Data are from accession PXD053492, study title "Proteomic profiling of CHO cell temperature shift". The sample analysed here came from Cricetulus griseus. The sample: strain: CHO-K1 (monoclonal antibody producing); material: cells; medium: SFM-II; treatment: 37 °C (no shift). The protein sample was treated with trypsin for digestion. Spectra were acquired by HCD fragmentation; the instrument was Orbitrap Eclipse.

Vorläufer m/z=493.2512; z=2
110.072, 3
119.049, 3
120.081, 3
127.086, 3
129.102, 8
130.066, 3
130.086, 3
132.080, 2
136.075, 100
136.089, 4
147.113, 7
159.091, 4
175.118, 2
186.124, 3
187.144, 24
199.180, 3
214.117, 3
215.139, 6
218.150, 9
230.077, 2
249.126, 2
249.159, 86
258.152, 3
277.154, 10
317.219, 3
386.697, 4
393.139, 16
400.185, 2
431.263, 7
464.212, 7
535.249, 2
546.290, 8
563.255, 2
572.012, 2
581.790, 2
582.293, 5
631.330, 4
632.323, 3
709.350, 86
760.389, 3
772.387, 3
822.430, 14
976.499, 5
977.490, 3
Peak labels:
147.113 → y1 +K
218.150 → y2 +A
317.219 → y3 +V
431.263 → y4 +N
546.290 → y5 +D
709.350 → y6 +Y
822.430 → y7 +I
277.154 → b2 +YI
129.102 → y1-H2O
130.086 → y1-NH3
249.159 → a2
186.124 → NV-CO internal
214.117 → NV internal
230.077 → DN internal
393.139 → YDN internal
400.185 → DNVA internal
136.075 → Y immonium
Proposed peptides: {"YIYDNVAK": "confident"}
Molecular formula: C46H68N10O14
Precursor error: -3.9 ppm
Order not shown by the fragments: none